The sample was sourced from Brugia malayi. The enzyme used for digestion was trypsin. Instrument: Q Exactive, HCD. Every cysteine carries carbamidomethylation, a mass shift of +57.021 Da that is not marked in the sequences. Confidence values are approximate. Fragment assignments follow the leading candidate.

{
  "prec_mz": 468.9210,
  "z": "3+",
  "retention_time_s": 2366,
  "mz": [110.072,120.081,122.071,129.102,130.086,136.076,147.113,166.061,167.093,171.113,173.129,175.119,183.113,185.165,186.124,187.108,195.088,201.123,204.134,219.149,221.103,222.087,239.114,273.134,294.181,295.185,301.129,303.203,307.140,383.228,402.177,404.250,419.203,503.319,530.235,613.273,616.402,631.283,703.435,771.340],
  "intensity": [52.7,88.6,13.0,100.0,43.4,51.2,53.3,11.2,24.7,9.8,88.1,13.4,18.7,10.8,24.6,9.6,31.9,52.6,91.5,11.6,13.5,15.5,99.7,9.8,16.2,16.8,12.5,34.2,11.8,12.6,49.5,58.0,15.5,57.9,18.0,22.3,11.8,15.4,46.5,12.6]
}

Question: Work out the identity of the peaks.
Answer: [(147.113, "y1"), (204.134, "y2"), (303.203, "y3"), (404.250, "y4"), (503.319, "y5"), (616.402, "y6"), (703.435, "y7"), (239.114, "b2"), (402.177, "b3"), (530.235, "b4"), (631.283, "b5"), (129.102, "y1-H2O"), (130.086, "y1-NH3"), (186.124, "y2-H2O"), (187.108, "y2-NH3"), (221.103, "b2-H2O"), (613.273, "b5-H2O"), (307.140, "b5-H2O++"), (771.340, "b7-H2O"), (173.129, "int. SL-CO"), (183.113, "int. SL-H2O"), (201.123, "int. SL"), (273.134, "int. HY-CO"), (301.129, "int. HY"), (110.072, "Imm-H"), (136.076, "Imm-Y")]

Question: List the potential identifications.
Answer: THYQTASLVTVGK
Conf.: 0.99

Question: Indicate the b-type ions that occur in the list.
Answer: b2, b3, b4 and b5.

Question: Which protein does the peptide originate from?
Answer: Adenylosuccinate lyase (bma-adsl-1, A0A0I9N4H5), residues 158 to 170.

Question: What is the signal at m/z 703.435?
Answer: At m/z 703.435 the ion is y7, which denotes the last 7 residues (SLVTVGK), charge 1+.